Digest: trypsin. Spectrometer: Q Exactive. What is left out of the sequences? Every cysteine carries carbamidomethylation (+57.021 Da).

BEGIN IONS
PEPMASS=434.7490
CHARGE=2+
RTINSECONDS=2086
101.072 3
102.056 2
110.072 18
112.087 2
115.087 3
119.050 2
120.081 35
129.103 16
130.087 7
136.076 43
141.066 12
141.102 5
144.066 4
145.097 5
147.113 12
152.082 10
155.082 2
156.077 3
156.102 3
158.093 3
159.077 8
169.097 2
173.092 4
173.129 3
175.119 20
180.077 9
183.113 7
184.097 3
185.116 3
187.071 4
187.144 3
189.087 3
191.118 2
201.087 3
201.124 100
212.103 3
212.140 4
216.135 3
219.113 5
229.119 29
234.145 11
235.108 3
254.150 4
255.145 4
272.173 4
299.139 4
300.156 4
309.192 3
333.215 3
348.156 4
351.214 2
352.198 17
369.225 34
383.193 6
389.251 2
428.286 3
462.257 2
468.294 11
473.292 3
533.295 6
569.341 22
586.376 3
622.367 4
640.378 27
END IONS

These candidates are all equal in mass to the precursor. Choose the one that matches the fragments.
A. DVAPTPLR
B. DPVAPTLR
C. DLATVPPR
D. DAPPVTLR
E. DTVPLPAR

DLATVPPR, option C. Number of matched b and y ions: 2 for A, 3 for B, 8 for C, 3 for D and 1 for E.

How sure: very strong
Fragment matches:
imm. R-17: 112.087
int(AT-28): 145.097
int(AT-18): 155.082
y1-17: 158.093
int(AT): 173.092
y1: 175.119
a2: 201.124
b2: 229.119
y2-17: 255.145
y2: 272.173
b3: 300.156
y3-18: 351.214
y3-17: 352.198
y3: 369.225
b4-18: 383.193
y4: 468.294
y5: 569.341
y6-18: 622.367
y6: 640.378